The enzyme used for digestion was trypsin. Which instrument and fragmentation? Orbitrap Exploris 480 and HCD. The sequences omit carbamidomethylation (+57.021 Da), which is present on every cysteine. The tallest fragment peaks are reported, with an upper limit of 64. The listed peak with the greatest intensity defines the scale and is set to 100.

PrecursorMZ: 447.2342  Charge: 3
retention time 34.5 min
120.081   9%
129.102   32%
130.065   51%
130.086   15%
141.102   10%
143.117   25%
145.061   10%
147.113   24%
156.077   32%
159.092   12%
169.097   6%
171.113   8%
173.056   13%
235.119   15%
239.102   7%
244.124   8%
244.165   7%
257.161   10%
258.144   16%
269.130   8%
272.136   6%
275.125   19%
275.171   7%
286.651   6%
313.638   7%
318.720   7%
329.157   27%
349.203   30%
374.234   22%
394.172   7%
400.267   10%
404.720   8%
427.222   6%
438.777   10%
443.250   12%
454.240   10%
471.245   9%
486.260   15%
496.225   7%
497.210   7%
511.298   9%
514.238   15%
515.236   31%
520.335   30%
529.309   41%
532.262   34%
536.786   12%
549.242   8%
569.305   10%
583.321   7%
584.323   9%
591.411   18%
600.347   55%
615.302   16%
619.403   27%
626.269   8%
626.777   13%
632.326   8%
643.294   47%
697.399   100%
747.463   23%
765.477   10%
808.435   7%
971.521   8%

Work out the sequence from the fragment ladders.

The precursor at m/z 447.2342, charge 3+, has a neutral mass of 1338.681 Da.

y fragments, read from the C-terminus, starting with one water and one proton (19.018):
y1 147.113: +128.095 = K
y2 244.165: +97.052 = P
y3 400.267: +156.102 = R
y4 529.309: +129.042 = E
y5 600.347: +71.038 = A
y6 697.399: +97.052 = P
From the final y ion to the full peptide (MH+): 642.29 = a gap of unknown composition

The b ladder begins at 1.007 (a proton) and is read from the N-terminus:
b 173.056: +172.049 = maybe D + G; order not shown
b 329.157: +156.101 = R
b 515.236: +186.079 = W
b 643.294: +128.058 = Q

From these steps alone: <172.049>RWQPAERPK.

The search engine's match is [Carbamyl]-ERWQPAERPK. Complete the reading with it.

[Carbamyl]-E accounts for the 172.049 gap (calc. 172.048).
The peptide's calculated mass is 1338.679 Da.

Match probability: 90%
Peaks accounted for: y1-H2O at 129.102 | y1-NH3 at 130.086 | internal PA-CO at 141.102 | a1 at 145.061 | y1 at 147.113 | b2-H2O^2 at 156.077 | imm. W at 159.092 | internal PA at 169.097 | b1 at 173.056 | y2 at 244.165 | b4-NH3^2 at 313.638 | b2 at 329.157 | y6^2 at 349.203 | y3 at 400.267 | y7-NH3^2 at 404.720 | internal PAER at 454.240 | internal RWQ at 471.245 | y4-H2O at 511.298 | b3 at 515.236 | y4 at 529.309 | y5-NH3 at 583.321 | y9^2 at 584.323 | y5 at 600.347 | a4 at 615.302 | b4-NH3 at 626.269 | b4 at 643.294 | y6 at 697.399 | y7-NH3 at 808.435